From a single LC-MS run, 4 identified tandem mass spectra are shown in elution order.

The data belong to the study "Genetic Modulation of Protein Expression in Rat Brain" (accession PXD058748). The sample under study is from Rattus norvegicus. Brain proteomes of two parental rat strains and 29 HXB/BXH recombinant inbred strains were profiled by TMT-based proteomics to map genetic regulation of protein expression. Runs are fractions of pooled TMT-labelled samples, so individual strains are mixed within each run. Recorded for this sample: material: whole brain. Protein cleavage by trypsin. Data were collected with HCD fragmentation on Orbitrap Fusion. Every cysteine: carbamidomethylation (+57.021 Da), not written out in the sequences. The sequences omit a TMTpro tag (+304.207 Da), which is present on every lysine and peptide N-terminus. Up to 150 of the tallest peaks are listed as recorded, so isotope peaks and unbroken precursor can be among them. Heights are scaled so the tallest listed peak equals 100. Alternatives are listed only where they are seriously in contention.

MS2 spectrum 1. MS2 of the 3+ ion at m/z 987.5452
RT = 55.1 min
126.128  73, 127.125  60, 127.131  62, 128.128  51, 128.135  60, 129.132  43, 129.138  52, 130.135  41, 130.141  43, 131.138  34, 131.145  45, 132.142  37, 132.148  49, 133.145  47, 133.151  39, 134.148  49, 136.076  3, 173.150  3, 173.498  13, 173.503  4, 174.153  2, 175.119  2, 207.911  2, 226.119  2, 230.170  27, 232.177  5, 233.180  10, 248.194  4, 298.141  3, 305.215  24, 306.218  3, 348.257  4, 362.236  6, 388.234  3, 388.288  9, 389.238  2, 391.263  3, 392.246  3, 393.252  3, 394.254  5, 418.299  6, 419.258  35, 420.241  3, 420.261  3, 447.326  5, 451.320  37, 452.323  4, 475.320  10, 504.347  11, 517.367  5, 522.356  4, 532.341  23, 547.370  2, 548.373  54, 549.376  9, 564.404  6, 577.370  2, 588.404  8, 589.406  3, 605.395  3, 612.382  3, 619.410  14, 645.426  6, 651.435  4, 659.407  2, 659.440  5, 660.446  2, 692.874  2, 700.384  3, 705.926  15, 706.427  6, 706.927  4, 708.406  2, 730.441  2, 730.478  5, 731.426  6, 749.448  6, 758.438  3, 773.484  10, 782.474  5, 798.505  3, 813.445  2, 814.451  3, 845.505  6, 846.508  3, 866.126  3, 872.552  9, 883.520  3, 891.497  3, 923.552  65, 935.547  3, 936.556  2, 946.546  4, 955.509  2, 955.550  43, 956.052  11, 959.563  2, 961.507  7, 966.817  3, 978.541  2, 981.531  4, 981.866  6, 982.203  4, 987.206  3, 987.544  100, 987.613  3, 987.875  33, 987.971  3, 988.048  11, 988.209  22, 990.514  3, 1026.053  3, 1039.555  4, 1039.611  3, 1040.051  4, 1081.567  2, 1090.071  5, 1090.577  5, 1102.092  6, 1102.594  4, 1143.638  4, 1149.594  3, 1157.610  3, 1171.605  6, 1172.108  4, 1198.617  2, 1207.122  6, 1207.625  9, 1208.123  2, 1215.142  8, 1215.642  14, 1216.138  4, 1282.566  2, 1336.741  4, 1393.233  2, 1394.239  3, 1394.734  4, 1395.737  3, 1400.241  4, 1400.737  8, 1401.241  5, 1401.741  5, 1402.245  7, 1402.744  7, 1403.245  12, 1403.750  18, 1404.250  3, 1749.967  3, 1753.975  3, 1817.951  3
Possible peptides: {"NLPESLNNGRPQPAEGVTYAPK": "99%"}
Mods: only the fixed ones
Chemical formula: C118[13C]14H212N32[15N]4O40
Observed mass: 2959.614 Da
Peak identities:
- 451.320: y1
- 548.373: y2
- 619.410: y3
- 782.474: y4
- 883.520: y5
- 1039.611: y7
- 1336.741: y10
- 1102.092: y18²⁺
- 1215.142: y20²⁺
- 419.258: b1
- 532.341: b2
- 758.438: b4
- 700.384: b10²⁺
- 961.507: b15²⁺
- 1039.555: b17²⁺
- 1090.071: b18²⁺
- 1171.605: b19²⁺
- 1207.122: b20²⁺
- 1157.610: y19-H2O²⁺
- 1081.567: b18-NH3²⁺
- 1198.617: b20-NH3²⁺
- 391.263: a1
- 504.347: a2
- 730.441: a4
- 981.531: precursor-H2O³⁺
- 987.544: precursor³⁺
- 298.141: int PAE
- 136.076: imm(Y)
- 305.215: intact tag
- 126.128: tag reporter
- 127.125: tag reporter
- 127.131: tag reporter
- 128.128: tag reporter
- 128.135: tag reporter
- 129.132: tag reporter
- 129.138: tag reporter
- 130.135: tag reporter
- 130.141: tag reporter
- 131.138: tag reporter
- 131.145: tag reporter
- 132.142: tag reporter
- 132.148: tag reporter
- 133.145: tag reporter
- 133.151: tag reporter
- 134.148: tag reporter
- 306.218: intact tag isotope
- 420.261: b1 isotope
- 452.323: y1 isotope
- 549.376: y2 isotope
- 981.866: precursor-H2O³⁺ isotope
- 982.203: precursor-H2O³⁺ 2nd isotope
- 987.875: precursor³⁺ isotope
- 988.209: precursor³⁺ 2nd isotope
- 1040.051: b17²⁺ isotope
- 1090.577: b18²⁺ isotope
- 1102.594: y18²⁺ isotope
- 1172.108: b19²⁺ isotope
- 1207.625: b20²⁺ isotope
- 1208.123: b20²⁺ 2nd isotope
- 1215.642: y20²⁺ isotope
- 1216.138: y20²⁺ 2nd isotope
Further peaks fit a co-eluting peptide: GILAADESVGSM[+15.9949]AK, 2+, precursor 987.05. Ions: b2 475.320, y2 522.356, b3 588.404, b4 659.440, b5 730.478, y5 813.445, b6 845.505

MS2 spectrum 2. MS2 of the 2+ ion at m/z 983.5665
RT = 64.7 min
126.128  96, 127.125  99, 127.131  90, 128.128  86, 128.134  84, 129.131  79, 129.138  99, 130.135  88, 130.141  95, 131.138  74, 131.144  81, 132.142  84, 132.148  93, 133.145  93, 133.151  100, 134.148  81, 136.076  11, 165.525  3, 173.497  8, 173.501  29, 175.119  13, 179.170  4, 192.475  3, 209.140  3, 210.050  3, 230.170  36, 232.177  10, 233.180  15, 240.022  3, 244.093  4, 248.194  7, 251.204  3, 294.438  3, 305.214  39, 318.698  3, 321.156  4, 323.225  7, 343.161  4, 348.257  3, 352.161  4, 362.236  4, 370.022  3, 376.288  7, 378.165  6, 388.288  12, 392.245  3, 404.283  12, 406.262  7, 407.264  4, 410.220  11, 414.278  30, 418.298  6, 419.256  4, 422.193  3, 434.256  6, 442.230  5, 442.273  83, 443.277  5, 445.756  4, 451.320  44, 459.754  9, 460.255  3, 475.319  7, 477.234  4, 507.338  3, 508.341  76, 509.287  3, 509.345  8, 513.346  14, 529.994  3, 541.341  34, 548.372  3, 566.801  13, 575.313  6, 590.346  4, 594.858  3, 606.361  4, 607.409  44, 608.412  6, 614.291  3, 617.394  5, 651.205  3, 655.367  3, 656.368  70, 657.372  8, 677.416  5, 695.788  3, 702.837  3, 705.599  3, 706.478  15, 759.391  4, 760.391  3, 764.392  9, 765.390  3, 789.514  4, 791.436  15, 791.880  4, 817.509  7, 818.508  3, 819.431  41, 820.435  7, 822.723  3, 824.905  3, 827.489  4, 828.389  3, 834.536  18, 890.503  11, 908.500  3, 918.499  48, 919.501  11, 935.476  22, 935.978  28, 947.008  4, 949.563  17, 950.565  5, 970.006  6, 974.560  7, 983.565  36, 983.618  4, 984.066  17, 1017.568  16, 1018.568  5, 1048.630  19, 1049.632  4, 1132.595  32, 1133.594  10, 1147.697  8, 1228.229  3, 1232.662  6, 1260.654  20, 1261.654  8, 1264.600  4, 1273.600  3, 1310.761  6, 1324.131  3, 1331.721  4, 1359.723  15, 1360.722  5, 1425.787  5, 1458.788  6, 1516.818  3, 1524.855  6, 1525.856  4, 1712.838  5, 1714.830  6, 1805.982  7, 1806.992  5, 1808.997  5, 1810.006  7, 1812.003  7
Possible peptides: {"HVDYVVDQVVGK": "99%"}
Mods: only the fixed ones
Chemical formula: C77[13C]14H146N18[15N]4O25
Observed mass: 1965.118 Da
Peak identities:
- 451.320: y1
- 508.341: y2
- 607.409: y3
- 706.478: y4
- 834.536: y5
- 949.563: y6
- 1048.630: y7
- 1147.697: y8
- 1310.761: y9
- 1425.787: y10
- 1524.855: y11
- 442.273: b1
- 541.341: b2
- 656.368: b3
- 819.431: b4
- 918.499: b5
- 1017.568: b6
- 509.287: b6²⁺
- 1132.595: b7
- 566.801: b7²⁺
- 1260.654: b8
- 1359.723: b9
- 1458.788: b10
- 817.509: y5-NH3
- 414.278: a1
- 513.346: a2
- 791.436: a4
- 890.503: a5
- 1232.662: a8
- 1331.721: a9
- 974.560: precursor-H2O²⁺
- 983.565: precursor²⁺
- 244.093: int DQ
- 343.161: int VDQ
- 378.165: int VDY
- 442.230: int VVDQ
- 477.234: int VDYV
- 136.076: imm(Y)
- 305.214: intact tag
- 126.128: tag reporter
- 127.125: tag reporter
- 127.131: tag reporter
- 128.128: tag reporter
- 128.134: tag reporter
- 129.131: tag reporter
- 129.138: tag reporter
- 130.135: tag reporter
- 130.141: tag reporter
- 131.138: tag reporter
- 131.144: tag reporter
- 132.142: tag reporter
- 132.148: tag reporter
- 133.145: tag reporter
- 133.151: tag reporter
- 134.148: tag reporter
- 443.277: b1 isotope
- 509.345: y2 isotope
- 608.412: y3 isotope
- 657.372: b3 isotope
- 818.508: y5-NH3 isotope
- 820.435: b4 isotope
- 919.501: b5 isotope
- 950.565: y6 isotope
- 984.066: precursor²⁺ isotope
- 1018.568: b6 isotope
- 1049.632: y7 isotope
- 1133.594: b7 isotope
- 1261.654: b8 isotope
- 1360.722: b9 isotope
- 1525.856: y11 isotope

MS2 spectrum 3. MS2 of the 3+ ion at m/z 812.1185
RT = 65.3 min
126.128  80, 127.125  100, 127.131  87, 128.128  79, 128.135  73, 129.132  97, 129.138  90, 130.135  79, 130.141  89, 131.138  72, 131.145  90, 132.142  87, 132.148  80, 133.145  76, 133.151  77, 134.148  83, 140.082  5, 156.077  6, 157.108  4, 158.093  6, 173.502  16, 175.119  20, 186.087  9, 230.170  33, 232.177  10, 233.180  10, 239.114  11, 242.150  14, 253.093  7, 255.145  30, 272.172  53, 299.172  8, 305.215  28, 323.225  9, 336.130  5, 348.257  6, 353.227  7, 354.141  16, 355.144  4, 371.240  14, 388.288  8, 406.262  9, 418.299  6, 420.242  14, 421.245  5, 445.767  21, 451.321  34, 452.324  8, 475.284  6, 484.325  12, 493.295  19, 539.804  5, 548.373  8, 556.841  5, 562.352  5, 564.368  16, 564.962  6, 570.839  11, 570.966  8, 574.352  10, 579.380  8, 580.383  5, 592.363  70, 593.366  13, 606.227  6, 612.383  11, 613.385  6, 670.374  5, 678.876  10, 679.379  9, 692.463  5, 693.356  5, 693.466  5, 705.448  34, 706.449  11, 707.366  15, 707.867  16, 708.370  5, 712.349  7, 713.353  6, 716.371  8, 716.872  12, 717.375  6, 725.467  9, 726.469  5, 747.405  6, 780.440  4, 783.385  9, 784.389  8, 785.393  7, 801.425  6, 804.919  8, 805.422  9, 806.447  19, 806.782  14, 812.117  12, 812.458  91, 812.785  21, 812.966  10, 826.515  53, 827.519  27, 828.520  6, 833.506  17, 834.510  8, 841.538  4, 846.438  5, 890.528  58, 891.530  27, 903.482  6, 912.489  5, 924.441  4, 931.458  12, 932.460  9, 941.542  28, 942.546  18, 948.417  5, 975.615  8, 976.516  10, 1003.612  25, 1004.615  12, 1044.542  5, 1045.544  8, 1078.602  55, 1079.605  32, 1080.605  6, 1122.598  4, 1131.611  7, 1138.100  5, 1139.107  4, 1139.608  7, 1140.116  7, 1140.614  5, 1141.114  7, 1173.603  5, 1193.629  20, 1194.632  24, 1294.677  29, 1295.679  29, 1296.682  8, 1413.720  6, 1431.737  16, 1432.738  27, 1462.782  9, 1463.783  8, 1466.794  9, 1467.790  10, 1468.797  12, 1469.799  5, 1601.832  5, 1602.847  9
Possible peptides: {"TSVIQGIHTDHDTLQLVPR": "99%"}
Mods: only the fixed ones
Chemical formula: C100[13C]7H177N29[15N]2O33
Observed mass: 2433.334 Da
Peak identities:
- 175.119: y1
- 272.172: y2
- 371.240: y3
- 484.325: y4
- 612.383: y5
- 725.467: y6
- 826.515: y7
- 941.542: y8
- 1078.602: y9
- 539.804: y9²⁺
- 1193.629: y10
- 1294.677: y11
- 1431.737: y12
- 716.371: y12²⁺
- 1601.832: y14
- 801.425: y14²⁺
- 406.262: b1
- 493.295: b2
- 592.363: b3
- 705.448: b4
- 833.506: b5
- 890.528: b6
- 1003.612: b7
- 570.839: b8²⁺
- 678.876: b10²⁺
- 747.405: b11²⁺
- 804.919: b12²⁺
- 157.108: y1-H2O
- 158.093: y1-NH3
- 255.145: y2-NH3
- 353.227: y3-H2O
- 1413.720: y12-H2O
- 707.366: y12-H2O²⁺
- 475.284: b2-H2O
- 574.352: b3-H2O
- 846.438: b13-H2O²⁺
- 564.368: a3
- 975.615: a7
- 806.447: precursor-NH3³⁺
- 812.117: precursor³⁺
- 186.087: int QG
- 239.114: int HT
- 242.150: int IQ
- 253.093: int DH
- 299.172: int IQG
- 336.130: int HTD-H2O
- 354.141: int HTD
- 305.215: intact tag
- 126.128: tag reporter
- 127.125: tag reporter
- 127.131: tag reporter
- 128.128: tag reporter
- 128.135: tag reporter
- 129.132: tag reporter
- 129.138: tag reporter
- 130.135: tag reporter
- 130.141: tag reporter
- 131.138: tag reporter
- 131.145: tag reporter
- 132.142: tag reporter
- 132.148: tag reporter
- 133.145: tag reporter
- 133.151: tag reporter
- 134.148: tag reporter
- 355.144: int HTD isotope
- 593.366: b3 isotope
- 613.385: y5 isotope
- 679.379: b10²⁺ isotope
- 706.449: b4 isotope
- 707.867: y12-H2O²⁺ isotope
- 708.370: y12-H2O²⁺ 2nd isotope
- 716.872: y12²⁺ isotope
- 717.375: y12²⁺ 2nd isotope
- 726.469: y6 isotope
- 805.422: b12²⁺ isotope
- 806.782: precursor-NH3³⁺ isotope
- 827.519: y7 isotope
- 828.520: y7 2nd isotope
- 834.510: b5 isotope
- 891.530: b6 isotope
- 942.546: y8 isotope
- 1004.615: b7 isotope
- 1079.605: y9 isotope
- 1080.605: y9 2nd isotope
- 1194.632: y10 isotope
- 1295.679: y11 isotope
- 1296.682: y11 2nd isotope
- 1432.738: y12 isotope
- 1602.847: y14 isotope

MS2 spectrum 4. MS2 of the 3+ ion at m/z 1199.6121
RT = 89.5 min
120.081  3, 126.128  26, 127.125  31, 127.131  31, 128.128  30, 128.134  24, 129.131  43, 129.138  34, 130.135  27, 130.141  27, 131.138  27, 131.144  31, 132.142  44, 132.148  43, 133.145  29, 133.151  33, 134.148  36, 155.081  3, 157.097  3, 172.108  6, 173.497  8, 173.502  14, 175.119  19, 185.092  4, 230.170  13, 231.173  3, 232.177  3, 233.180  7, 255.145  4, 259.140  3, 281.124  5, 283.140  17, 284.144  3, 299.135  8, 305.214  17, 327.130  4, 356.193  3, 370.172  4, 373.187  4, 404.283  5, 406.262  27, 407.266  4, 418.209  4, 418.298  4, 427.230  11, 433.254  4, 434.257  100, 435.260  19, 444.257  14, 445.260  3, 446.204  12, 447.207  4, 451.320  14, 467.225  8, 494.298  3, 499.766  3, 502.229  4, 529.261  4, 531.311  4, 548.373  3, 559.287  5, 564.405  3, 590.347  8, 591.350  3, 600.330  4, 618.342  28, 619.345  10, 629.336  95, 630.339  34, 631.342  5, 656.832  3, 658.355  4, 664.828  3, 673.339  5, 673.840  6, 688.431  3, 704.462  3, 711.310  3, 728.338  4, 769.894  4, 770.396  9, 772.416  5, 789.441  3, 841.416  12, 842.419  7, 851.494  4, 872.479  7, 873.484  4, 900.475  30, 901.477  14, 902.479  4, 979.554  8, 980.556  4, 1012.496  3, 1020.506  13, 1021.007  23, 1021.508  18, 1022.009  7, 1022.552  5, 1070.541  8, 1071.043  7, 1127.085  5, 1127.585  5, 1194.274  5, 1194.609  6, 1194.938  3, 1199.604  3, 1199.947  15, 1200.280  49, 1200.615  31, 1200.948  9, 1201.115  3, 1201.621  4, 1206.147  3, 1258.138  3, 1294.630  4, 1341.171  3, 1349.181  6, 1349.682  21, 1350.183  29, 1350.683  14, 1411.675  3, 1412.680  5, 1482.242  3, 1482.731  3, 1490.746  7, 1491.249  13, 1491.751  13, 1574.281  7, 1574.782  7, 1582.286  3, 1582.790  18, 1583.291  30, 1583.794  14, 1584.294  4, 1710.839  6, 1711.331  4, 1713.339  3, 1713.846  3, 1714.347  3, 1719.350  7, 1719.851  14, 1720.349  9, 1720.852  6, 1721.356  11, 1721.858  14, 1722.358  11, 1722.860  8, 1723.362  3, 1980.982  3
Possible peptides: {"EPSPGQPSNFIVPFQEQVWQRPDGQPATR": "90%"}
Mods: only the fixed ones
Chemical formula: C155[13C]7H243N43[15N]2O48
Observed mass: 3595.814 Da
Peak identities:
- 175.119: y1
- 444.257: y4
- 629.336: y6
- 841.416: y8
- 769.894: y13²⁺
- 1020.506: y17²⁺
- 1349.181: y23²⁺
- 1582.286: y28²⁺
- 434.257: b1
- 531.311: b2
- 618.342: b3
- 772.416: b5
- 900.475: b6
- 259.140: y2-NH3
- 427.230: y4-NH3
- 1294.630: y11-NH3
- 600.330: b3-H2O
- 406.262: a1
- 590.347: a3
- 872.479: a6
- 155.081: int PG
- 157.097: int PS-CO
- 185.092: int PS
- 281.124: int PSN-H2O
- 283.140: int PGQ
- 299.135: int PSN
- 370.172: int SPGQ
- 373.187: int PFQ
- 446.204: int PSNF
- 467.225: int PSPGQ
- 502.229: int PFQE
- 559.287: int PSNFI
- 658.355: int PSNFIV
- 120.081: imm(F)
- 305.214: intact tag
- 126.128: tag reporter
- 127.125: tag reporter
- 127.131: tag reporter
- 128.128: tag reporter
- 128.134: tag reporter
- 129.131: tag reporter
- 129.138: tag reporter
- 130.135: tag reporter
- 130.141: tag reporter
- 131.138: tag reporter
- 131.144: tag reporter
- 132.142: tag reporter
- 132.148: tag reporter
- 133.145: tag reporter
- 133.151: tag reporter
- 134.148: tag reporter
- 284.144: int PGQ isotope
- 407.266: a1 isotope
- 435.260: b1 isotope
- 445.260: y4 isotope
- 447.207: int PSNF isotope
- 591.350: a3 isotope
- 619.345: b3 isotope
- 630.339: y6 isotope
- 631.342: y6 2nd isotope
- 842.419: y8 isotope
- 873.484: a6 isotope
- 901.477: b6 isotope
- 902.479: b6 2nd isotope
- 1021.007: y17²⁺ isotope
- 1021.508: y17²⁺ 2nd isotope
- 1022.009: y17²⁺ 3rd isotope